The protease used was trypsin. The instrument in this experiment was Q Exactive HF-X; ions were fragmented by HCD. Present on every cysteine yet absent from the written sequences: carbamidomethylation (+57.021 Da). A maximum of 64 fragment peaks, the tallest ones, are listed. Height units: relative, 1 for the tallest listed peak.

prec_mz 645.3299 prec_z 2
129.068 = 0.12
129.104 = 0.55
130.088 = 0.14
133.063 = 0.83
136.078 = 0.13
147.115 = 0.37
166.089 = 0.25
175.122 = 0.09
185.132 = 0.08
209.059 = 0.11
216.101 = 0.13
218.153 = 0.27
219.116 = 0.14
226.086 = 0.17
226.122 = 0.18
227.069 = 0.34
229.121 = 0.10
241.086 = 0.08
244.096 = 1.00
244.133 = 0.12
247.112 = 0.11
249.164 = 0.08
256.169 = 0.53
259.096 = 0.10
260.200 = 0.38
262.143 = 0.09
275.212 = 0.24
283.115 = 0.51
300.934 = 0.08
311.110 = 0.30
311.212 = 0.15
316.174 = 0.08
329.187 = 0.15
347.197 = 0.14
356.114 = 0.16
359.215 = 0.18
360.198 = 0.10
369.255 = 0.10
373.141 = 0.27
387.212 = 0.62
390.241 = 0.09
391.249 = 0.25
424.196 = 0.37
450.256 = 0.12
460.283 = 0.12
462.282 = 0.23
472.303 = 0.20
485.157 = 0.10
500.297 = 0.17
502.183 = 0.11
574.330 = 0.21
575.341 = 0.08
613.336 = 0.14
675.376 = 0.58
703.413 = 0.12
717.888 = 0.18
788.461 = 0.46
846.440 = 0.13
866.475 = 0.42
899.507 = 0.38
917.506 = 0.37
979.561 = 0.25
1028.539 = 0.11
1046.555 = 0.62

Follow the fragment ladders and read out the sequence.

Precursor m/z 645.3299, charge 2+, neutral mass 1288.645 Da.

In the y series, reading runs from the C-terminus and begins at water plus a proton (19.018):
y1 147.115: +128.097 = K
y2 218.153: +71.038 = A
y3 347.197: +129.044 = E
y4 460.283: +113.086 = L/I
y5 574.330: +114.047 = N
y6 675.376: +101.046 = T
y7 788.461: +113.085 = L/I
y8 917.506: +129.045 = E
y9 1046.555: +129.049 = E
Subtracting the last y ion from MH+: 243.10 = a gap that may be D + Q, or E + N, or G + W (this step gives no order)

b series from the N-terminal end, starting value H+ (1.007):
b2 244.096: +243.089 = a gap that may be D + Q, or E + N, or G + W (this step gives no order)
b3 373.141: +129.045 = E
b4 502.183: +129.042 = E

Together the steps give (243.089 Da)EELTNLEAK, with each open stretch written as its mass. L = Leu or Ile.

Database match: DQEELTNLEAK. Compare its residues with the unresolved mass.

DQ accounts for the 243.089 gap (calc. 243.086).
Total: 1288.615 Da calculated, 1288.645 Da from the precursor.

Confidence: 90%
Ions assigned:
y1-H2O: 129.104
y1-NH3: 130.088
y1: 147.115
a2: 216.101
y2: 218.153
b2-H2O: 226.086
b2-NH3: 227.069
b2: 244.096
y3-H2O: 329.187
y3: 347.197
b3-NH3: 356.114
b3: 373.141
y8-H2O++: 450.256
y4: 460.283
b4-NH3: 485.157
b4: 502.183
y5: 574.330
y6: 675.376
y7: 788.461
y8: 917.506
y9-H2O: 1028.539
y9: 1046.555